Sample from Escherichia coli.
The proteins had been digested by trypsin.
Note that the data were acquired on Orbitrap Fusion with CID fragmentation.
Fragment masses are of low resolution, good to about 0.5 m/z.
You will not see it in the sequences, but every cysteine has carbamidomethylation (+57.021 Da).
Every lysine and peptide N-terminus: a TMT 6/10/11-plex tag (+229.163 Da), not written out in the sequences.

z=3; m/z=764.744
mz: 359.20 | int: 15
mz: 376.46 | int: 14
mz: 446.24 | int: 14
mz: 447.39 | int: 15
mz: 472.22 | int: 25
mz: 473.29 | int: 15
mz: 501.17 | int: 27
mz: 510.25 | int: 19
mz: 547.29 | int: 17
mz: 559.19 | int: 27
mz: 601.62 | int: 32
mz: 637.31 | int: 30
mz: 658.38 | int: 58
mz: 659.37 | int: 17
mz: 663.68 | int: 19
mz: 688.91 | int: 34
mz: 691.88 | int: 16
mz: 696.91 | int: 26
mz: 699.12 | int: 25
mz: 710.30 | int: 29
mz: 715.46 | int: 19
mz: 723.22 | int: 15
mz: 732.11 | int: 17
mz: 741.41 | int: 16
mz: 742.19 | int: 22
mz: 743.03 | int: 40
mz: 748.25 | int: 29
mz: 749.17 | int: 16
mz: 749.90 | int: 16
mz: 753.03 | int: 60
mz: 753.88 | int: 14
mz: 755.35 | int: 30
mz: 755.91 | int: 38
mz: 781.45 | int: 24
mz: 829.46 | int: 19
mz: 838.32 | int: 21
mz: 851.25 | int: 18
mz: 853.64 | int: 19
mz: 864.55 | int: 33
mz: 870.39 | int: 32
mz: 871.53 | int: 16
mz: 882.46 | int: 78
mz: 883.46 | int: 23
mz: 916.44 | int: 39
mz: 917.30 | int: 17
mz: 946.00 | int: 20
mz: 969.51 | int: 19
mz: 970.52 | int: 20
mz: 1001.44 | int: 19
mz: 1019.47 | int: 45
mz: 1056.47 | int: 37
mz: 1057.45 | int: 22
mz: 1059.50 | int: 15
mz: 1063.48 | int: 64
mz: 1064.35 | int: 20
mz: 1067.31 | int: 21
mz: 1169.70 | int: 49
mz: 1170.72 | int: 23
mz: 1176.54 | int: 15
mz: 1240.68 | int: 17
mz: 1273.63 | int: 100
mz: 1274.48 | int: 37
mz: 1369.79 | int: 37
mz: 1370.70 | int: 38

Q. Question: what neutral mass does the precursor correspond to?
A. 2291.210 Da, where the mass equals 3 times (m/z − 1.00728).

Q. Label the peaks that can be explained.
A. 510.25 is b7^2, 547.29 is b3, 637.31 is y12^2, 658.38 is y6, 659.37 is y6 isotope, 688.91 is b10^2, 696.91 is y13-H2O^2, 710.30 is b4, 755.35 is y7-NH3, 781.45 is b5, 829.46 is y8, 853.64 is b14^2, 864.55 is b6-H2O or y16-H2O^2, 882.46 is b6, 883.46 is b6 isotope, 916.44 is y9, 917.30 is y9 isotope, 946.00 is b16^2, 1001.44 is b7-H2O, 1019.47 is b7, 1059.50 is b18^2, 1063.48 is y10, 1064.35 is y10 isotope, 1176.54 is y11, 1273.63 is y12, 1274.48 is y12 isotope

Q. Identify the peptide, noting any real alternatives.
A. VFAYATHPIFSGNAANNLR (almost certain)

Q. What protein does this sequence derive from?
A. Ribose-phosphate pyrophosphokinase (prs, P0A719), residues 244 to 262.

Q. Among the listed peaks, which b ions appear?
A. b3, b4, b5, b6, b7, b10, b14, b16 and b18.

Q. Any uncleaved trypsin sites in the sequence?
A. There are none.